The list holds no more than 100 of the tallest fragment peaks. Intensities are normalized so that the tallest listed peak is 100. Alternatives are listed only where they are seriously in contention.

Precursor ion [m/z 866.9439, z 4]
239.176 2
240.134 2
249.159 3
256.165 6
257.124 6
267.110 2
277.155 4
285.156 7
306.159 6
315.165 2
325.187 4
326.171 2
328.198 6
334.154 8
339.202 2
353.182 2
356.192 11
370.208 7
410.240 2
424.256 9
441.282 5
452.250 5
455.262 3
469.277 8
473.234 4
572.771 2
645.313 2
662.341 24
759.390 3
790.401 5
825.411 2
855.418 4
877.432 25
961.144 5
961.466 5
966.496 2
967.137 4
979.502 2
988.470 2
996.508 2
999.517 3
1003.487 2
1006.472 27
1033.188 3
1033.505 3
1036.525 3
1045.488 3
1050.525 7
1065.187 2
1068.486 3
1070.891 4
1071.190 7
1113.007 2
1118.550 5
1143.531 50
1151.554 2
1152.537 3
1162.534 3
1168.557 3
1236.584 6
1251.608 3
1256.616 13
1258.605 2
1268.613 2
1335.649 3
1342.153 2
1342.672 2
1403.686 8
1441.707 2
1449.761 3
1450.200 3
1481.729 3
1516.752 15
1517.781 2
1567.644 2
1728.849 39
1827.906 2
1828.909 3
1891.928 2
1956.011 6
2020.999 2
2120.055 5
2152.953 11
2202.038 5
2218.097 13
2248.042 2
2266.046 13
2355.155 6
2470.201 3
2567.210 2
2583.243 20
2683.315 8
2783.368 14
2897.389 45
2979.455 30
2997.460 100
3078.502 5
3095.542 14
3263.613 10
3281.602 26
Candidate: IAANVVNTVNNHFDKVPDLFLHESQPGFWR, probability 99%
Formula: C159H234N44O44; Explained intensity: 55%; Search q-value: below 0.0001; Species: Sordaria macrospora; Residues whose order the peaks leave open: I1-A3, T8-V9, F13-D14, P17-L19, P26-R30
Fragment annotation:
662.34 y5
790.40 y6
877.43 y7
1006.47 y8
1143.53 y9
1256.62 y10
1403.69 y11
1728.85 y14
1827.91 y15
1956.01 y16
2218.10 y18
2355.16 y19
2583.24 y21
2783.37 y23
2897.39 y24
3095.54 y26
256.17 b3
370.21 b4
469.28 b5
645.31 y5-NH3
988.47 y8-H2O
2979.46 y25-NH3
3078.50 y26-NH3
3263.61 y28-NH3
353.18 b4-NH3
452.25 b5-NH3
441.28 a5
257.12 AAN internal
267.11 HE internal
285.16 ANV internal
306.16 FW-CO internal
315.17 VNT internal
326.17 PDL internal
334.15 FW internal
356.19 AANV internal
1828.91 y15 iso1

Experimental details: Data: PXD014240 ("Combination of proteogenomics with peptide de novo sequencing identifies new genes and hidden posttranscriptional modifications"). The sample comes from Sordaria macrospora. Sample details: strain: R19027 (wild type); genotype: wild type; genome: PRJNA391581; material: mycelium; time: 7 days; medium: BMM liquid medium; method: trypsin digestion, pH 8. The peptides come from proteins digested with trypsin.